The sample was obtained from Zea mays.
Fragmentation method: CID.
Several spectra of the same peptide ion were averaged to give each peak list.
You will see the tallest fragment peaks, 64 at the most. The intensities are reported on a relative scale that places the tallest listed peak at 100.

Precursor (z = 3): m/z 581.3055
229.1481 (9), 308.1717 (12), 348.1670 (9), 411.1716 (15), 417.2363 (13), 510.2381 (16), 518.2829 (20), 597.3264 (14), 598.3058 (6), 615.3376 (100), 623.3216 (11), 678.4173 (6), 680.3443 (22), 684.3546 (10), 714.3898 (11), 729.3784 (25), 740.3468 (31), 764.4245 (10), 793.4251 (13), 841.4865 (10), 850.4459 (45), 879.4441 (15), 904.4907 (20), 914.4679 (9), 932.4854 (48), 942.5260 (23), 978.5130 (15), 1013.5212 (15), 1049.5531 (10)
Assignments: 417.2363 y3 +IER, 518.2829 y4 +T, 615.3376 y5 +P, 308.1717 y5++, 729.3784 y6 +N, 411.1716 b3 +SWH, 510.2381 b4 +V, 623.3216 b5 +L, 680.3443 b6 +G, 793.4251 b7 +L, 850.4459 b8 +G, 597.3264 y5-H2O, 598.3058 y5-NH3
Likeliest peptide: SWHVLGLGYNPTIER [secure]
Molecular formula: C80H120N22O22
Calculated mass: 1740.8948 Da
Cleavages seen: 10 of 14
Stretches of unproven order: S1-H3, I13-R15